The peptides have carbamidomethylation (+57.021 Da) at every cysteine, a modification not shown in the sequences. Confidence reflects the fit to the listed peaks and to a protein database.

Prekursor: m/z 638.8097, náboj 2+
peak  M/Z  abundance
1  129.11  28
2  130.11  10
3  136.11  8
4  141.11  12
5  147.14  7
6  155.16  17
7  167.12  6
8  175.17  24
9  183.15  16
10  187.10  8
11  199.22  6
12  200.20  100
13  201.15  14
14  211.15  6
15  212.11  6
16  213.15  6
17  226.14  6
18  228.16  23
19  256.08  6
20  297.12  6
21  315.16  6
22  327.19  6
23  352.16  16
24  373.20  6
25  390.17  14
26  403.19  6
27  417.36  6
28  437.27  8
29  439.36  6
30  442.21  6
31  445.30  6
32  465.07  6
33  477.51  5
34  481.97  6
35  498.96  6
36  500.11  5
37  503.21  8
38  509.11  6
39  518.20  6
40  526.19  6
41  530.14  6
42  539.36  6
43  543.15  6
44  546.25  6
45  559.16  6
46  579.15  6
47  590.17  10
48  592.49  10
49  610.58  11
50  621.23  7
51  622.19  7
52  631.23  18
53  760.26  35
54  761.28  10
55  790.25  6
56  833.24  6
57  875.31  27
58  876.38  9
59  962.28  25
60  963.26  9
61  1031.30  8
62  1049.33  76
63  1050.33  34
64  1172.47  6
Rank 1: NISSN[Deamidated]EQITNR
Match confidence: 98%
Other possibilities: none close
Modified residues: deamidation on N5 | Theoretical neutral mass: 1275.6055 Da | Precursor error: -0.5 ppm | Intensity explained: 55% | Cleavages seen: 8 of 10 | Observed mass: 1275.605 Da | Order not fixed by the main ion series: N1-I2, T9-N10
Annotation: y1 = 175.17 | y3 = 390.17 | y4 = 503.21 | y5 = 631.23 | y6 = 760.26 | y7 = 875.31 | y8 = 962.28 | y9 = 1049.33 | b2 = 228.16 | b3 = 315.16 | y3-NH3 = 373.20 | y9-H2O = 1031.30 | b2-NH3 = 211.15 | b3-H2O = 297.12 | a2 = 200.20 | y6 iso1 = 761.28 | y7 iso1 = 876.38 | y8 iso1 = 963.26 | y9 iso1 = 1050.33

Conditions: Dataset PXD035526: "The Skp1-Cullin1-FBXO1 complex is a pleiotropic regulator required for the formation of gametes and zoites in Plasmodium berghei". organism=Plasmodium berghei anka. Conditions of this sample: strain: ANKA; extract: anti-HA co-immunoprecipitation. Low-resolution MS/MS; allow 0.5 m/z on fragment masses.